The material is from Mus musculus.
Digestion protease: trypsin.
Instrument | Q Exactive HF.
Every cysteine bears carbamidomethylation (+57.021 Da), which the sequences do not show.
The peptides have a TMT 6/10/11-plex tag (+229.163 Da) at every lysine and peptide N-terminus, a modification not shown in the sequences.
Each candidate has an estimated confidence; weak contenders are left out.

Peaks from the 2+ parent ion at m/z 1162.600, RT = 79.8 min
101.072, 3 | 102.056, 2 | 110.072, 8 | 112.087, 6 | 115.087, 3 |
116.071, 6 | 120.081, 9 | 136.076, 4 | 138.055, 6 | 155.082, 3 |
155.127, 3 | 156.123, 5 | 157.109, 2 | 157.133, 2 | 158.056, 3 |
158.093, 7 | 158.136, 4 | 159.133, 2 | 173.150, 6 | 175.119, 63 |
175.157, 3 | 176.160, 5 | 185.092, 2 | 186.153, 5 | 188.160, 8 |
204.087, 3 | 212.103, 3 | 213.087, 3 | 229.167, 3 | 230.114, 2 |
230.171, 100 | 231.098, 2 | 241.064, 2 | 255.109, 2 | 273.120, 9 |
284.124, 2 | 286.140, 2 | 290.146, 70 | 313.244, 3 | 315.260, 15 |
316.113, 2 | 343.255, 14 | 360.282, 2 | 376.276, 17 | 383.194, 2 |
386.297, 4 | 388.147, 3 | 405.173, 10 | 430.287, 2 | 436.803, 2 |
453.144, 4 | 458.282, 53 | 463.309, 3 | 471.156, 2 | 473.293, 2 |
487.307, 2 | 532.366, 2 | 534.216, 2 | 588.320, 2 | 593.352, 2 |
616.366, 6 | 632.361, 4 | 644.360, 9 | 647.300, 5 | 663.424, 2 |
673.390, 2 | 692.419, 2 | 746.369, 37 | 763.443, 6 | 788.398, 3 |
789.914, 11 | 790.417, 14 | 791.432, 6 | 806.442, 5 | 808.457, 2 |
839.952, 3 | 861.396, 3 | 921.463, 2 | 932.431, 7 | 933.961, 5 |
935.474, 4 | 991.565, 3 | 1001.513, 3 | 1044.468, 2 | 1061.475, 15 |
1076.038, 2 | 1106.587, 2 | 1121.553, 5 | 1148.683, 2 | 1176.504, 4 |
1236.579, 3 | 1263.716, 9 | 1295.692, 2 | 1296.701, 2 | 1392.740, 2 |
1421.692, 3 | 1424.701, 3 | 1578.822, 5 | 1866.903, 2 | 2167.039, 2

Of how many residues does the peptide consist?
The peptide is 15 residues long.

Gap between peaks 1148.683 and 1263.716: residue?
Observed 115.033, residue mass 115.027, matched to aspartate (D).

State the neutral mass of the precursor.
2323.185 Da, where the mass equals 2 times (m/z − 1.00728).

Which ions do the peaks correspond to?
m/z 175.119: y1 +R
m/z 290.146: y2 +D
m/z 405.173: y3 +D
m/z 534.216: y4 +E
m/z 647.300: y5 +L
m/z 746.369: y6 +V
m/z 861.396: y7 +D
m/z 932.431: y8 +A
m/z 1061.475: y9 +E
m/z 1176.504: y10 +D
m/z 1866.903: y13 +WFK
m/z 933.961: y13 2+
m/z 343.255: b1 +I
m/z 458.282: b2 +D
m/z 644.360: b3 +W
m/z 791.432: b4 +F
m/z 1148.683: b5 +K
m/z 1263.716: b6 +D
m/z 1578.822: b9 +EAD
m/z 789.914: b9 2+
m/z 157.109: y1-H2O
m/z 158.093: y1-NH3
m/z 273.120: y2-NH3
m/z 388.147: y3-NH3
m/z 315.260: a1
m/z 430.287: a2
m/z 616.366: a3
m/z 286.140: int. ADV
m/z 316.113: int. DEA
m/z 473.293: int. KD
m/z 806.442: int. DWFK
m/z 102.056: immonium E
m/z 112.087: immonium R-NH3
m/z 120.081: immonium F
m/z 230.171: intact tag
m/z 790.417: b9 2+ isotope

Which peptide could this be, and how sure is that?
IDWFKDEADVLEDDR
Posterior probability: 99%
Alternative assignments: nothing close

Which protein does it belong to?
Titin (Ttn, A2ASS6), residues 18639 to 18653.

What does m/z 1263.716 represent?
m/z 1263.716 = b6; the first 6 residues (IDWFKD), charge 1+.

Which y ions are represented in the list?
y1, y2, y3, y4, y5, y6, y7, y8, y9, y10 and y13.

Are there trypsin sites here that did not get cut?
The number of missed sites is 1: after K5.